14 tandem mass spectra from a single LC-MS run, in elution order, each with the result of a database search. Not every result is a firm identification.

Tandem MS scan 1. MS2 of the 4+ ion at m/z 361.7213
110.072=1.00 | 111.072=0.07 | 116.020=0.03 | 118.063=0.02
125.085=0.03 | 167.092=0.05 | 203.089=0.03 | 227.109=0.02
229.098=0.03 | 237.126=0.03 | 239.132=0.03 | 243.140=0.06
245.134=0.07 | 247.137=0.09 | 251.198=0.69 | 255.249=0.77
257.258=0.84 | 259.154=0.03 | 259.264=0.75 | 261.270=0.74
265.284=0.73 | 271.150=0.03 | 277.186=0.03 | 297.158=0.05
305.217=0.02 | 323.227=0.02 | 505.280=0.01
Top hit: no confident match

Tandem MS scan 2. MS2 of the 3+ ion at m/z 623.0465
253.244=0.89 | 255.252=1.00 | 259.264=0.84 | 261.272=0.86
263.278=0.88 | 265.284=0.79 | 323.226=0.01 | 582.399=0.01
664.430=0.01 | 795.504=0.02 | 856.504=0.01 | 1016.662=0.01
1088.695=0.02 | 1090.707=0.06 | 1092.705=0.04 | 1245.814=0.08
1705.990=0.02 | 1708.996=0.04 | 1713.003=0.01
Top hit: unassigned

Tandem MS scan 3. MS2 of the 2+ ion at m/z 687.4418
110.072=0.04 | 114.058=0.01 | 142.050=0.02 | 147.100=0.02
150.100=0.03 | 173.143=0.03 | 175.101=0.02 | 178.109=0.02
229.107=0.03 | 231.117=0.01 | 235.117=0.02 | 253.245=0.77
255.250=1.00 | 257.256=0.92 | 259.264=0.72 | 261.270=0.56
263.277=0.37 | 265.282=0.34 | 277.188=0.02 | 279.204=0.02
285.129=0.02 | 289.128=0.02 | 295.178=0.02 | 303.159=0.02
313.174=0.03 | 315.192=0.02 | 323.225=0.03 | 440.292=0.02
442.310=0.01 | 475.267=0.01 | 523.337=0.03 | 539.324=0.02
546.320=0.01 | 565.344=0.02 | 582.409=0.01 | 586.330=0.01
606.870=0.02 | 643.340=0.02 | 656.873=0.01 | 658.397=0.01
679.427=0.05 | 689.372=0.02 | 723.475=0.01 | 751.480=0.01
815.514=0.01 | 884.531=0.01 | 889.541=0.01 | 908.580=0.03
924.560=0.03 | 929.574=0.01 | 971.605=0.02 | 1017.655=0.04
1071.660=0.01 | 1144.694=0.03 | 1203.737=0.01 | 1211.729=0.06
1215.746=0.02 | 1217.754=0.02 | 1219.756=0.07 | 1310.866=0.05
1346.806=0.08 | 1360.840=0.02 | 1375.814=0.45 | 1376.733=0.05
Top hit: not identified

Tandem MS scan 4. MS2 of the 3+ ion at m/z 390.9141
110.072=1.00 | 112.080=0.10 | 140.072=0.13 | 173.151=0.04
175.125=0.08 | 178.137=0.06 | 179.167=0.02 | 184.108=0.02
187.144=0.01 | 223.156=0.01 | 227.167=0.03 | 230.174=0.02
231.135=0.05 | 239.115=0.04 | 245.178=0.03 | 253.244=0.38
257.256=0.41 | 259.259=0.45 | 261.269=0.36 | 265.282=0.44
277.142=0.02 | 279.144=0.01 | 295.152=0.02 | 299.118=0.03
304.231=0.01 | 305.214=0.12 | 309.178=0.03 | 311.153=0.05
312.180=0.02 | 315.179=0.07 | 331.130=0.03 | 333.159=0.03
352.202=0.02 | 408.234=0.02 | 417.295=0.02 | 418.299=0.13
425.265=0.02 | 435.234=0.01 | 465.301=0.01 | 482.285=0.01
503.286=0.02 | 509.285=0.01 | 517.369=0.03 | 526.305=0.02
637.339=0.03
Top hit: (+304.21)-LVQTLHR - 0.70
Fragment annotation: y2 +HR at 312.180, y3 +L at 425.265, y4 +T at 526.305, b1 +(+304.21)-L at 418.299, b2 +V at 517.369, y2-NH3 at 295.152, y3-NH3 at 408.234, y4-NH3 at 509.285, y5-NH3 at 637.339, internal-TLH at 352.202, H immonium at 110.072, intact tag at 305.214

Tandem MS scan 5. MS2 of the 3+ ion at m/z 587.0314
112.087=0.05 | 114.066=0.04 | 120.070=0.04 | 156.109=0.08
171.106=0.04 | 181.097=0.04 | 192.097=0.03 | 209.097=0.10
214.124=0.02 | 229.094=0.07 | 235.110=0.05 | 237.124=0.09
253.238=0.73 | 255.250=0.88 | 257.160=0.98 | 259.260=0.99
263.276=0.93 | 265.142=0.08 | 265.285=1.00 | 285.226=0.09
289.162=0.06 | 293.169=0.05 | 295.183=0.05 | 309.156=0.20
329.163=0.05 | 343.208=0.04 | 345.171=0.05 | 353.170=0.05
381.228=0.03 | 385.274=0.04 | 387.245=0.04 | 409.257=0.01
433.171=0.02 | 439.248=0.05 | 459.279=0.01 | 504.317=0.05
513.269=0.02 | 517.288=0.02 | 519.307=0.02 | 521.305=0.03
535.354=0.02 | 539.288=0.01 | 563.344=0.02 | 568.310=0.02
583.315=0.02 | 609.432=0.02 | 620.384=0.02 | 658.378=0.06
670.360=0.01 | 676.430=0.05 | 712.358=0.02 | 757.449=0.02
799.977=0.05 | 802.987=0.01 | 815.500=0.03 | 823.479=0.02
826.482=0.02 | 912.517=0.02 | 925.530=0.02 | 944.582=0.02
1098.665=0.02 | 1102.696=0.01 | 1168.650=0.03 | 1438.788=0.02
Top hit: (+304.21)-AQPGVGLRPQK(+304.21) - 0.35
Fragment annotation: y3 +PQK(+304.21) at 676.430, b2 +(+304.21)-AQ at 504.317, b4 +PG at 658.378, b5 +V at 757.449, y4-NH3 at 815.500, R-NH3 immonium at 112.087

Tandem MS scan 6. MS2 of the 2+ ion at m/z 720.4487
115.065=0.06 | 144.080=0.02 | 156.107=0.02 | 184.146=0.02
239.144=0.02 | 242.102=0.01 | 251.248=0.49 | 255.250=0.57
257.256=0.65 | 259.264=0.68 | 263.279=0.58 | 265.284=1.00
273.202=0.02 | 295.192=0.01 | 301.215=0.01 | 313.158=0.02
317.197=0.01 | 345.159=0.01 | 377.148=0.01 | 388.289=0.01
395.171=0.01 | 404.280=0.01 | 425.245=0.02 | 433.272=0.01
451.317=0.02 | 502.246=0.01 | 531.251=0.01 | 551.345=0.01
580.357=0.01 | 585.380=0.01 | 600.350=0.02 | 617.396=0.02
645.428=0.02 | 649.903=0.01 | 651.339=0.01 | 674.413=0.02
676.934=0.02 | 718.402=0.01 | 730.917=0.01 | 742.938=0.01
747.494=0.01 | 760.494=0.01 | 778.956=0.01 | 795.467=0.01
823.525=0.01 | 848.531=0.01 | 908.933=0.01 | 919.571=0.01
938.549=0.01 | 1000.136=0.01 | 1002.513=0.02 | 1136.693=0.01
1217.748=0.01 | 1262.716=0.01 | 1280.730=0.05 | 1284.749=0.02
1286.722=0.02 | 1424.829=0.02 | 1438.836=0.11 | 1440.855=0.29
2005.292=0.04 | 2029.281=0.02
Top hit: not identified

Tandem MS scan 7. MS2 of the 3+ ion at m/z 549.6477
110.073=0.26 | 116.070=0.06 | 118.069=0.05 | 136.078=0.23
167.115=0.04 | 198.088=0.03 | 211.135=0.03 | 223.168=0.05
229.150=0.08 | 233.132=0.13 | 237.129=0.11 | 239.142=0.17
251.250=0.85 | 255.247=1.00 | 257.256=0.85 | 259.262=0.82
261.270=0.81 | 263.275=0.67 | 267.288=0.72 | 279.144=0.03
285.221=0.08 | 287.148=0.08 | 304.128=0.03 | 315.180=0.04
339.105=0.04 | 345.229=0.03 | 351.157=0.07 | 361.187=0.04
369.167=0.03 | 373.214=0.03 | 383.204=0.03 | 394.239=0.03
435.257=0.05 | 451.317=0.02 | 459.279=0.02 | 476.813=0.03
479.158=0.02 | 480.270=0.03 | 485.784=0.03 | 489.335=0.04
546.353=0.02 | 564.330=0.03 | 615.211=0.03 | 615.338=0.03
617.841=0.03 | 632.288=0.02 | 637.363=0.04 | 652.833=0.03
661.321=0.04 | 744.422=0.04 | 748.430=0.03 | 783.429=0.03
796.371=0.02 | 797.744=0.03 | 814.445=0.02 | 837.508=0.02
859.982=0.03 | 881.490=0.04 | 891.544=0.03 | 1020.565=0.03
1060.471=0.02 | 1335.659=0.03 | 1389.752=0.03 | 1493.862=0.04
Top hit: no peptide assigned

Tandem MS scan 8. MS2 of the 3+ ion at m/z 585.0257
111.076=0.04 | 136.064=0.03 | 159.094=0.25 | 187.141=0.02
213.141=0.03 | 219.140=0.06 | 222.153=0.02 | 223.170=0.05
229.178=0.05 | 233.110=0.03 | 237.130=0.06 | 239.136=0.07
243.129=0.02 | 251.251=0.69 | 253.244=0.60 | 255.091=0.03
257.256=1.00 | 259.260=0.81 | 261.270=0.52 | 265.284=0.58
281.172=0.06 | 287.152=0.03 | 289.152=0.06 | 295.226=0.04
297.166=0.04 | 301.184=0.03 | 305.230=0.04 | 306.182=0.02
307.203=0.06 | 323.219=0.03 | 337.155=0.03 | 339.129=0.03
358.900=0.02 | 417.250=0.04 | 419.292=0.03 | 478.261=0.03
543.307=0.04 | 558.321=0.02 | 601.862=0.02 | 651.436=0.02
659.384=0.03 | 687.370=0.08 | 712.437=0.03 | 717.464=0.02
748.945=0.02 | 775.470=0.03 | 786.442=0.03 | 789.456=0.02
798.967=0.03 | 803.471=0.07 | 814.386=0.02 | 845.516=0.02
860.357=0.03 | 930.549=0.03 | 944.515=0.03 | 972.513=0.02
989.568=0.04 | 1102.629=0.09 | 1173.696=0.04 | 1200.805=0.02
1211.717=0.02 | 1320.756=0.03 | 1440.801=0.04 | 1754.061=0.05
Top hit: (+304.21)-RNEVWLVK(+304.21)T - 0.30
Fragment annotation: y3 +VK(+304.21)T at 651.436, b4 at 803.471, b5 +W at 989.568, b6 +L at 1102.629, b2-NH3 at 558.321, b3-NH3 at 687.370, b4-NH3 at 786.442, b5-NH3 at 972.513, b6-NH3^2 at 543.307, a4 at 775.470, W immonium at 159.094

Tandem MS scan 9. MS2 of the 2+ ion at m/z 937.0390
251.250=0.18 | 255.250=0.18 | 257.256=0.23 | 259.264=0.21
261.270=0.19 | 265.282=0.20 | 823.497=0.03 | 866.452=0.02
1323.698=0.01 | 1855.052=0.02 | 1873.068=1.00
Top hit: unassigned

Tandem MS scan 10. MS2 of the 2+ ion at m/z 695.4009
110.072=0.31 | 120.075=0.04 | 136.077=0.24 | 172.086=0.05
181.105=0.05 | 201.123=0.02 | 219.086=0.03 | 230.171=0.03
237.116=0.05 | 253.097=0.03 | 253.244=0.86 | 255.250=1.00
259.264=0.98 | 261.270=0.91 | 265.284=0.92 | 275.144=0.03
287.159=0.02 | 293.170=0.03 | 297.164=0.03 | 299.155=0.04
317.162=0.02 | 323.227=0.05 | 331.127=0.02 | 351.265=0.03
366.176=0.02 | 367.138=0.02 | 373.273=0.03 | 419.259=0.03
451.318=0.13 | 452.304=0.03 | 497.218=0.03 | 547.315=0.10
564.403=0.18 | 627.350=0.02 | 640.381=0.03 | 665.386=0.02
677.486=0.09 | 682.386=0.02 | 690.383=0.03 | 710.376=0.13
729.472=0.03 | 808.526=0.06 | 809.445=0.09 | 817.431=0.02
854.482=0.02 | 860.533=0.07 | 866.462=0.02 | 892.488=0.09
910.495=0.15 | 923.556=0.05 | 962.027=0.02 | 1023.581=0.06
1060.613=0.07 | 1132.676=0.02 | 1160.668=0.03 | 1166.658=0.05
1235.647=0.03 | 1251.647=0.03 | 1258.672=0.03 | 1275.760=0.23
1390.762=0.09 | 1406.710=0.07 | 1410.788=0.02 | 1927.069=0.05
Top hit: unidentified

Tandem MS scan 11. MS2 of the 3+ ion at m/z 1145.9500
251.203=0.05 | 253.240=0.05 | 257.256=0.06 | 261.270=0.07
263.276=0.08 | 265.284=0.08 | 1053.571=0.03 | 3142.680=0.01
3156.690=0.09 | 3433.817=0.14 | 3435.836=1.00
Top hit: unassigned

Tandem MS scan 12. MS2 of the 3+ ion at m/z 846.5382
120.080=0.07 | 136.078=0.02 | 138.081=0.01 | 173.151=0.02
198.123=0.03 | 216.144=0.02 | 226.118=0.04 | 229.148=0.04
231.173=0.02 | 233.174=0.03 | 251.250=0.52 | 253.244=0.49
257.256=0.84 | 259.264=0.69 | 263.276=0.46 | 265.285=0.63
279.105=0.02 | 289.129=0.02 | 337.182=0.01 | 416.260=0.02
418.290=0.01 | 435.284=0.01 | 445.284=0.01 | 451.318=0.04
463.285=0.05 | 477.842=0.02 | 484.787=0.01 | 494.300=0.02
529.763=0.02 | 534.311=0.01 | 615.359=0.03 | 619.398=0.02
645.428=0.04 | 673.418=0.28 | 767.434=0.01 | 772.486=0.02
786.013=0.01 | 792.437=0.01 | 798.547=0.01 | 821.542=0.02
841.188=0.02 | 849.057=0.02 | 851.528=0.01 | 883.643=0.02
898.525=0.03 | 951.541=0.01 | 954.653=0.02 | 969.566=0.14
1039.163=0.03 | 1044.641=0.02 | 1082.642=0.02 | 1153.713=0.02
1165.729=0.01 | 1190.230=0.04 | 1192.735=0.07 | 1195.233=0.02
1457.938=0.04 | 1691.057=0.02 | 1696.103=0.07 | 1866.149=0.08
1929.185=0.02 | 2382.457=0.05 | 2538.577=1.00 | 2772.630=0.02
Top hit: no confident match

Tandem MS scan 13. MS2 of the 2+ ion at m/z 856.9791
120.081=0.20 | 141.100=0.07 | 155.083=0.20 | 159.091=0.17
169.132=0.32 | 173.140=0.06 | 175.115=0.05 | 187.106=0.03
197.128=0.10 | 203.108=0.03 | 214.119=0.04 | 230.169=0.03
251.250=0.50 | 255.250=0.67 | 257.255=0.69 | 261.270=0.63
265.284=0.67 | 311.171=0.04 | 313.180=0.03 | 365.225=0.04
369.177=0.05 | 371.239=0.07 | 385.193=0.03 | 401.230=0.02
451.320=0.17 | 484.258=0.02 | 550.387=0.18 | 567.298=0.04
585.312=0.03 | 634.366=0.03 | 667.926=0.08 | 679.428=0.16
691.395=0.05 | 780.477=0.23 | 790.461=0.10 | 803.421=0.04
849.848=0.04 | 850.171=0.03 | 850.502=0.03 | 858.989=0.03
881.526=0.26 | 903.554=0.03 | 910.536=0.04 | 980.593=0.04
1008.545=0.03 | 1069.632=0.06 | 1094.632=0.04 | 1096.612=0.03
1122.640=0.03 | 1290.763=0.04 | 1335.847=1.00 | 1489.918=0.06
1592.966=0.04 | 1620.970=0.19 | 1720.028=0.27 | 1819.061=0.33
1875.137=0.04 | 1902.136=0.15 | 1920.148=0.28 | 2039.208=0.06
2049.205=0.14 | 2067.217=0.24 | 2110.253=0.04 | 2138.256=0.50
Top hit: unassigned
A peptide near this m/z would explain some peaks: (+304.21)-VETGVLK(+304.21)PGMVVTFAPVNVTTEVK(+304.21)/4 at m/z 857.75, with y1 at 451.320, y2 at 550.387, y3 at 679.428, b4 at 691.395, y4 at 780.477, b5 at 790.461, y5 at 881.526, y6 at 980.593, y7 at 1094.632, y9 at 1290.763, b7 at 1335.847, b9 at 1489.918, b10 at 1620.970, b11 at 1720.028, b13 at 1920.148, b14 at 2067.217, b15 at 2138.256

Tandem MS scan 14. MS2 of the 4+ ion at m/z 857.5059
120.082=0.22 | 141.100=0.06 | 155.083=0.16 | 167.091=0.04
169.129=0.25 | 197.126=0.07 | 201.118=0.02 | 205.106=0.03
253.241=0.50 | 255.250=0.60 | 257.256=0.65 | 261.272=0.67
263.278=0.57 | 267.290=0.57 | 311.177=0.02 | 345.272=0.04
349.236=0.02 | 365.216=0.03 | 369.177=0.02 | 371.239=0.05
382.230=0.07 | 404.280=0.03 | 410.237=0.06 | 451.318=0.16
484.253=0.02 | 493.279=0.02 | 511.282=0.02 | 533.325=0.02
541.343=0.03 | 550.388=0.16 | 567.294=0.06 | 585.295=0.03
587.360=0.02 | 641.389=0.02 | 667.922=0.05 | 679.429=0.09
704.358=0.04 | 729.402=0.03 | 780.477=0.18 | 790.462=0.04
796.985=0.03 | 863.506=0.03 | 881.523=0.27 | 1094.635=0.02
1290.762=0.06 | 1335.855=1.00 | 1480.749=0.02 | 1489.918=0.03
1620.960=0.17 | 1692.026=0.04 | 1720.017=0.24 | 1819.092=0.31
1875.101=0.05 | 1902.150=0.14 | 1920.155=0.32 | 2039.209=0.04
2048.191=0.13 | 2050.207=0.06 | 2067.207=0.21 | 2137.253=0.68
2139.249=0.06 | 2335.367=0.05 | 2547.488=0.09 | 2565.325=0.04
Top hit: no reliable match
A peptide near this m/z would explain some peaks: (+304.21)-VETGVLK(+304.21)PGMVVTFAPVNVTTEVK(+304.21)/4 at m/z 857.75, with y1 at 451.318, b2 at 533.325, y2 at 550.388, y3 at 679.429, y4 at 780.477, b5 at 790.462, y5 at 881.523, y7 at 1094.635, y9 at 1290.762, b7 at 1335.855, b9 at 1489.918, b10 at 1620.960, b12 at 1819.092, b13 at 1920.155, b14 at 2067.207, b19 at 2547.488

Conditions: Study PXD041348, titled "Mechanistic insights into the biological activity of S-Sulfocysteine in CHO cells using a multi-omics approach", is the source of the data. The sample analysed here came from Cricetulus griseus. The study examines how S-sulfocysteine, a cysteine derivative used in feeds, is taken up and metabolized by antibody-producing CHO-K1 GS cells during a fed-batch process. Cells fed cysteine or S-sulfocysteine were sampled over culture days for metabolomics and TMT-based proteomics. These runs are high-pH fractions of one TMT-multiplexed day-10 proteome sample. Sample conditions: run type: fraction series; strain: CHO-K1 GS; material: cells; extract: tryptic peptides, high pH reversed-phase fraction; fraction: fraction 4. Peptides were generated by digestion with trypsin. Acquired on timsTOF Pro.